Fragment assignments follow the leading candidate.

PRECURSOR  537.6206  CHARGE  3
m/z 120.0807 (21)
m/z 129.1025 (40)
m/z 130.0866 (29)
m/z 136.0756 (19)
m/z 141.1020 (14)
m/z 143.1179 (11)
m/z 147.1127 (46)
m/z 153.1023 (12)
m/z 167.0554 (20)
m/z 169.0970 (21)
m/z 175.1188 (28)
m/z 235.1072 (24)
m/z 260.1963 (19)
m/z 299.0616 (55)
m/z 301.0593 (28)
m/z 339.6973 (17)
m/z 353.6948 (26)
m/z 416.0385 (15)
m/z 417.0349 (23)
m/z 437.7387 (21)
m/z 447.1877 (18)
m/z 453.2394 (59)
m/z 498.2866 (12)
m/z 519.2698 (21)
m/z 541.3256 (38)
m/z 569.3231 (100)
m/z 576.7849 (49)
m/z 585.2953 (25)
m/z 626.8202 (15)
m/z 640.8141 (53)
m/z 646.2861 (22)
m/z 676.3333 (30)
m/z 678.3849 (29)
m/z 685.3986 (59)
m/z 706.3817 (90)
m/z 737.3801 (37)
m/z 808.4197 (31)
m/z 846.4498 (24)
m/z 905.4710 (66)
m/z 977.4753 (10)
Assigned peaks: 147.1127: y1 +K, 260.1963: y2 +I, 737.3801: y6, 808.4197: y7 +A, 905.4710: y8 +P, 453.2394: y8++, 498.2866: b4, 569.3231: b5 +A, 706.3817: b6 +H, 353.6948: b6++, 437.7387: b8++ +PA, 519.2698: b9++ +Y, 576.7849: b10++ +D, 640.8141: b11++ +Q, 676.3333: b12++ +A, 129.1025: y1-H2O, 130.0866: y1-NH3, 175.1188: b3-H2O++, 541.3256: a5, 678.3849: a6, 141.1020: int PA-CO, 169.0970: int PA, 235.1072: int AY, 447.1877: int PAYD, 646.2861: int PAYDQA, 136.0756: Y immonium
Putative peptide: RIPMAHPAYDQAIK
Match probability: 99%
Also possible: none close
Modifications: none | Elemental formula: C72H115N21O19S | Theoretical neutral mass: 1609.8399 Da | Precursor mass error: +0.1 ppm | Bond coverage: 10 of 13 | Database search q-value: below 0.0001 | Source protein: Glycine--tRNA ligase alpha subunit (glyQ, A1AZF6) | Location: 252-265

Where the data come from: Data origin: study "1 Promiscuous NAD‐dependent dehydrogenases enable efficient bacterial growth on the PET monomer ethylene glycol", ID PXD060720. organism=Paracoccus denitrificans SD1. The sample: material: cells. Digestion: trypsin. Fragmentation by HCD; spectra measured on Orbitrap Exploris 480.